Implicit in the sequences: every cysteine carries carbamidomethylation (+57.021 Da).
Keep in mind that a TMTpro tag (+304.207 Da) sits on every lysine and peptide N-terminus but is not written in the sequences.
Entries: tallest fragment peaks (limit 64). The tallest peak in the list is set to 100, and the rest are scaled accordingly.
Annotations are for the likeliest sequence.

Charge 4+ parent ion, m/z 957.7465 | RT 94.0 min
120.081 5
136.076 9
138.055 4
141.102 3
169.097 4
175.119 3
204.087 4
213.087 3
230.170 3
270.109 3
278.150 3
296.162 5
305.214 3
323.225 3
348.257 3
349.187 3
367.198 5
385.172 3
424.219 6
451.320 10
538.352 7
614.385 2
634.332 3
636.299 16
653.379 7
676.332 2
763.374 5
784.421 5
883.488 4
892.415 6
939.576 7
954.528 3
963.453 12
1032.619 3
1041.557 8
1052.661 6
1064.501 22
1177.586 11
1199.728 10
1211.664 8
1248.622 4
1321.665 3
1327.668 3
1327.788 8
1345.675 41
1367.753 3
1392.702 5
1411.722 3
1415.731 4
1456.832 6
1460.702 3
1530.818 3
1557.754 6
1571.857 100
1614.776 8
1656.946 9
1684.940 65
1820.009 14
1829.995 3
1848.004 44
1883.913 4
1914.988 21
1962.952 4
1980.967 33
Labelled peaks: 175.119 = y1 +R, 634.332 = y5, 763.374 = y6 +E, 892.415 = y7 +E, 963.453 = y8 +A, 1064.501 = y9 +T, 1177.586 = y10 +L, 1248.622 = y11 +A, 1345.675 = y12 +P, 1460.702 = y13 +D, 1557.754 = y14 +P, 1614.776 = y15 +G, 1883.913 = y18 +PTA, 1980.967 = y19 +P, 939.576 = b3 +KSD, 1052.661 = b4 +L, 1199.728 = b5 +F, 1327.788 = b6 +Q, 1456.832 = b7 +E, 1571.857 = b8 +D, 1684.940 = b9 +L, 1848.004 = b10 +Y, 1327.668 = y12-H2O, 1962.952 = y19-H2O, 1829.995 = b10-H2O, 1656.946 = a9, 1820.009 = a10, 141.102 = int(PA-CO), 169.097 = int(PA), 213.087 = int(PD), 270.109 = int(GPD), 278.150 = int(PPT-H2O), 296.162 = int(PPT), 367.198 = int(PPTA), 424.219 = int(PPTAG), 120.081 = imm(F), 136.076 = imm(Y), 305.214 = whole tag
Proposed peptides:
- KSDLFQEDLYPPTAGPDPALTAEEW[+15.9949]LSGR (prob. 0.70)
Neutral mass: 3826.957 Da

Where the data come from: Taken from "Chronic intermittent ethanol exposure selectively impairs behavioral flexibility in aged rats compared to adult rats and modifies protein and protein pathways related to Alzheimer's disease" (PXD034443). Sample species: Rattus norvegicus. Sample details: material: hippocampus; time: young adult (8 weeks old at start); tmt mix: ethanol gavage and water gavage rats; fraction: 22. Proteins were digested with trypsin. Instrument = Q Exactive HF.